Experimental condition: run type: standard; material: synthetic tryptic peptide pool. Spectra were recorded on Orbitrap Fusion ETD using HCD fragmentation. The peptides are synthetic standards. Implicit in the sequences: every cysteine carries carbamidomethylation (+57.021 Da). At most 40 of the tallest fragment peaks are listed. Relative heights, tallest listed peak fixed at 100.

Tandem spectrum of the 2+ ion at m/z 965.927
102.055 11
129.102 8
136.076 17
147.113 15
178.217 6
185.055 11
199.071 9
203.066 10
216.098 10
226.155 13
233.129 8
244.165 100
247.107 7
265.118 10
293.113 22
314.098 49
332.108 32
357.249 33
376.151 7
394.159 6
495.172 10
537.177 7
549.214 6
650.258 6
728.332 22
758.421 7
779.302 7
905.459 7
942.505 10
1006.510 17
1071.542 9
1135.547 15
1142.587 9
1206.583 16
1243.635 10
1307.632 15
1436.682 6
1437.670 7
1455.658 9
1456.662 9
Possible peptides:
* DSEYETAETM[Oxidation]CQILPK	99%
Modifications: oxidation on M10
Molecular formula: C80H127N19O32S2
Theoretical neutral mass: 1929.8336 Da
Matched intensity: 84%
Backbone bonds with an ion: 12 of 15
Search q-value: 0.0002
Measured neutral mass: 1929.839 Da
Peak assignments: immonium E at 102.055, y1-H2O at 129.102, immonium Y at 136.076, y1 at 147.113, b2-H2O at 185.055, b2 at 203.066, y2-H2O at 226.155, y2 at 244.165, int EY-CO at 265.118, int EY at 293.113, b3-H2O at 314.098, b3 at 332.108, y3 at 357.249, int YET-H2O at 376.151, int YET at 394.159, b4 at 495.172, int TM[Oxidation]CQ at 537.177, int M[Oxidation]CQI at 549.214, y6 at 758.421, y7 at 905.459, y8-CH4SO at 942.505, y8 at 1006.510, y9-CH4SO at 1071.542, y9 at 1135.547, y10-CH4SO at 1142.587, y10 at 1206.583, y11-CH4SO at 1243.635, y11 at 1307.632, y12 at 1436.682, y12 13C at 1437.670